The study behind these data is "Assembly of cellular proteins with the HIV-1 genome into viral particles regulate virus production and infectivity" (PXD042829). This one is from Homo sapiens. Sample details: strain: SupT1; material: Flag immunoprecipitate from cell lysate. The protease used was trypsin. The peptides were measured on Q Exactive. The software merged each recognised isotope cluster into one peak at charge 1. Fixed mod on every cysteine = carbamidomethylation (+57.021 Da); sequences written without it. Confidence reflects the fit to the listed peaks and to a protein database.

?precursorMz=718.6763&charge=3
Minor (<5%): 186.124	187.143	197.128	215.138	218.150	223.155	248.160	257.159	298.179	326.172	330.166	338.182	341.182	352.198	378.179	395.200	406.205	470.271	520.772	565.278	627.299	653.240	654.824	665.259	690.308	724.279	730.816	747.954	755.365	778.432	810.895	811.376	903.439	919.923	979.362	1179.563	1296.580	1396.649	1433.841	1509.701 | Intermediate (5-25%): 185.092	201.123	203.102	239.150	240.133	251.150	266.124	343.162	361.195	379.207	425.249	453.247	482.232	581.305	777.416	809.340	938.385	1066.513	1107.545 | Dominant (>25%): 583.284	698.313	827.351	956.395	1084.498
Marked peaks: {"y2": 338.18, "y3": 395.20, "y4": 482.23, "y5": 583.28, "y6": 698.31, "y7": 827.35, "y8": 956.40, "y9": 1084.50, "y12^2": 730.82, "y15^2": 919.92, "b2": 203.10, "b4": 453.25, "b5": 581.31, "y3-NH3": 378.18, "y5-H2O": 565.28, "y7-H2O": 809.34, "y8-H2O": 938.39, "b2-H2O": 185.09, "b3-H2O": 298.18, "b7-H2O": 777.42, "a4": 425.25, "TI-CO internal": 187.14, "TI-H2O internal": 197.13, "TI internal": 215.14, "IH-CO internal": 223.16, "IH internal": 251.15, "QK internal": 257.16, "HQ internal": 266.12, "TIH internal": 352.20, "IHQ internal": 379.21}
Sequence: TTIHQLTM(ox)QKEEDTSGYR
Assignment confidence: very high
PTMs: oxidation on M8
Calculated monoisotopic mass: 2153.0059 Da
Mass error: +0.5 ppm
Bonds covered: 13 of 17
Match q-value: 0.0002
Species: Homo sapiens
Neutral mass: 2153.007 Da
Stretches of unproven order: T7-Q9, Y17-R18